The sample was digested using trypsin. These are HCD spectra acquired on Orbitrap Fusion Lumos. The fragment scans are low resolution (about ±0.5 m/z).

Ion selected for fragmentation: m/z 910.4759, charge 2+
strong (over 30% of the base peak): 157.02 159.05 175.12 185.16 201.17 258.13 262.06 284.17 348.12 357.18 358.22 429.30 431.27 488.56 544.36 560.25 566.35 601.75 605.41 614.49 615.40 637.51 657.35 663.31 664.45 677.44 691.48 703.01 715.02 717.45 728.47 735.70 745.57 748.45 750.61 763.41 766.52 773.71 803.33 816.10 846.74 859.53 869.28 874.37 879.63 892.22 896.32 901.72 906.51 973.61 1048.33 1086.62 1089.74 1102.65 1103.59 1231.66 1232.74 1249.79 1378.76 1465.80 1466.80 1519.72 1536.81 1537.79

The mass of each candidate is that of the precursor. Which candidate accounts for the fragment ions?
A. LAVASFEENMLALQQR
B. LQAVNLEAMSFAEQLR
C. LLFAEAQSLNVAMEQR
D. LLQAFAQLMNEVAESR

A
The b and y ions that match come to 14 for A, 2 for B, 3 for C and 4 for D.

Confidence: 0.99
Annotated peaks: 1465.80 y12, 185.16 b2, 1231.66 y10, 615.40 y5, 1378.76 y11, 175.12 y1, 973.61 y8, 728.47 y6, 1536.81 y13, 1102.65 y9, 431.27 y3, 1466.80 y12 isotope, 859.53 y7, 284.17 b3, 901.72 parent-H2O++, 1537.79 y13 isotope, 544.36 y4, 1232.74 y10 isotope, 1103.59 y9 isotope